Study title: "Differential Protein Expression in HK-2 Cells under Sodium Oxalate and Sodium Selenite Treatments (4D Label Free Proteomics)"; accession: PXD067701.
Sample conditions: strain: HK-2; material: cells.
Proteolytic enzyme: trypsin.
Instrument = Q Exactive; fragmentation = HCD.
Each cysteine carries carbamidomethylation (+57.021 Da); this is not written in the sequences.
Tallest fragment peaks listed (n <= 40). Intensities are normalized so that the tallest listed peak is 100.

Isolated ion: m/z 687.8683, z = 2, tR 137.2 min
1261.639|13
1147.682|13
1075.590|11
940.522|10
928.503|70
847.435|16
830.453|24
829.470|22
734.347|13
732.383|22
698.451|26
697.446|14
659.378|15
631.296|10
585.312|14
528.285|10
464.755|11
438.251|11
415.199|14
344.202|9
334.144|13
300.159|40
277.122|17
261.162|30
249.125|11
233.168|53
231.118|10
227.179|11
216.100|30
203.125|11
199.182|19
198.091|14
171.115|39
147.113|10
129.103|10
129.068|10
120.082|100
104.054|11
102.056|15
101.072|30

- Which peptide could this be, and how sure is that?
  IGEFPVFFFGSK (secure)

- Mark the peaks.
  102.056: Imm-E; 120.082: Imm-F; 129.103: y_1-H2O; 147.113: y_1; 171.115: b_2; 300.159: b_3; 334.144: int. GEF; 344.202: int. FPV; 464.755: y_8 2+; 585.312: y_5; 732.383: y_6; 928.503: y_8; 1261.639: y_11

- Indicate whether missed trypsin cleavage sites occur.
  No.

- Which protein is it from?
  Histone-lysine N-methyltransferase NSD2 (NSD2, O96028), residues 915 to 926.